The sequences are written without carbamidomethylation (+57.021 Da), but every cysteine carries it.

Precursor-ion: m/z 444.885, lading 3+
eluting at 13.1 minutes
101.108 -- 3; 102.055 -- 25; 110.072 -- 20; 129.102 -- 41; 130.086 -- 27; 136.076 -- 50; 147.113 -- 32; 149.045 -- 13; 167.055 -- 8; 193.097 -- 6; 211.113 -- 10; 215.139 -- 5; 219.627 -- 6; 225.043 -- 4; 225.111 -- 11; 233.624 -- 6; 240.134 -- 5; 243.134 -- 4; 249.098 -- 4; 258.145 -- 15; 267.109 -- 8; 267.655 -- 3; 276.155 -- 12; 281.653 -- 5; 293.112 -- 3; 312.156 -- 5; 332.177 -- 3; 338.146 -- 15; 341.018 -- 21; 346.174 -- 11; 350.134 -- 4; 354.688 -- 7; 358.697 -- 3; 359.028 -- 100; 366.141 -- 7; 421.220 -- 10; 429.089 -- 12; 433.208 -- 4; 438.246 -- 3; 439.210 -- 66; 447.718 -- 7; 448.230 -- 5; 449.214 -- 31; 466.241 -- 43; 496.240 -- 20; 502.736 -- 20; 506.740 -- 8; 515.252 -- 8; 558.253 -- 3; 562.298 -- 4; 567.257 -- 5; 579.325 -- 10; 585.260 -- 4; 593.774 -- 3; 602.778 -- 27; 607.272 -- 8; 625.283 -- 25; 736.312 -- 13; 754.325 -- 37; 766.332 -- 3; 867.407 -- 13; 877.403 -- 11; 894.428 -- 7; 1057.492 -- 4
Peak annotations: 439.210 -> precursor-NH3+++; 136.076 -> imm. Y; 466.241 -> b4; 129.102 -> y1-H2O; 754.325 -> y6; 147.113 -> y1; 449.214 -> b4-NH3; 602.778 -> y10++; 130.086 -> y1-NH3; 102.055 -> imm. E; 625.283 -> y5; 502.736 -> y8++; 496.240 -> y4; 110.072 -> imm. H; 258.145 -> y2-H2O; 338.146 -> int AEH; 867.407 -> y7; 736.312 -> y6-H2O; 276.155 -> y2; 225.111 -> b4-NH3++; 877.403 -> b8-NH3; 346.174 -> b6-NH3++; 579.325 -> b5; 267.109 -> int EH; 607.272 -> y5-H2O; 354.688 -> b6++; 447.718 -> b8++; 894.428 -> b8; 233.624 -> b4++; 215.139 -> int IE-CO; 312.156 -> b3-NH3; 448.230 -> b4-H2O; 567.257 -> y9++; 281.653 -> b5-NH3++; 243.134 -> int IE; 350.134 -> int EGY; 585.260 -> b10-NH3++; 1057.492 -> b9; 249.098 -> int EH-H2O; 562.298 -> b5-NH3; 438.246 -> a4; 101.108 -> a1; 293.112 -> int YE; 593.774 -> b10++; 558.253 -> y9-H2O++
Leading candidate: KAEHIEEGYEK
Match confidence: 0.99
Next best: none
Modifications: none
Molecular formula: C58H89N15O21
Theoretical neutral mass: 1331.6357 Da
Explained intensity: 74%
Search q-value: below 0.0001
Measured neutral mass: 1331.633 Da
Order taken from the database: none

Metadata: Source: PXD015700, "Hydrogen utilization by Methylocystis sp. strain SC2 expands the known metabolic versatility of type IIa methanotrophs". In terms of species, the sample is from Methylocystis hydrogenophila. Proteolytic enzyme: trypsin. Analysis was carried out on Q Exactive.